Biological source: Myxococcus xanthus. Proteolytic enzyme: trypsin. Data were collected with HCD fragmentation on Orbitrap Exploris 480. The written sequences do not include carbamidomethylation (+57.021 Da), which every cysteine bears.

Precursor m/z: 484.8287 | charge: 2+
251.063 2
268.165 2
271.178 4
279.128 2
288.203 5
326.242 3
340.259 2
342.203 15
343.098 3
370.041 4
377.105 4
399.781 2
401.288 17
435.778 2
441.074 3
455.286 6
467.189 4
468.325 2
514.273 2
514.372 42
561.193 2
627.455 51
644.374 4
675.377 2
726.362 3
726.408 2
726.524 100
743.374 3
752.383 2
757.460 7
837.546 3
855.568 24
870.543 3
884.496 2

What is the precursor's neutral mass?
Taking the proton mass 1.00728 off the m/z and then multiplying by 2 gives 967.643 Da.

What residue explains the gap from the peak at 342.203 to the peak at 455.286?
The match is leucine or isoleucine (L/I): gap 113.083, residue mass 113.084.

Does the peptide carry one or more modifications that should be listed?
No modification to report.

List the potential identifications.
1) LEVLLLLR | 99%

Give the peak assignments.
288.203 -> y2, 401.288 -> y3, 514.372 -> y4, 627.455 -> y5, 726.524 -> y6, 855.568 -> y7, 342.203 -> b3, 455.286 -> b4, 271.178 -> y2-NH3, 326.242 -> int. VLL, 340.259 -> int. LLL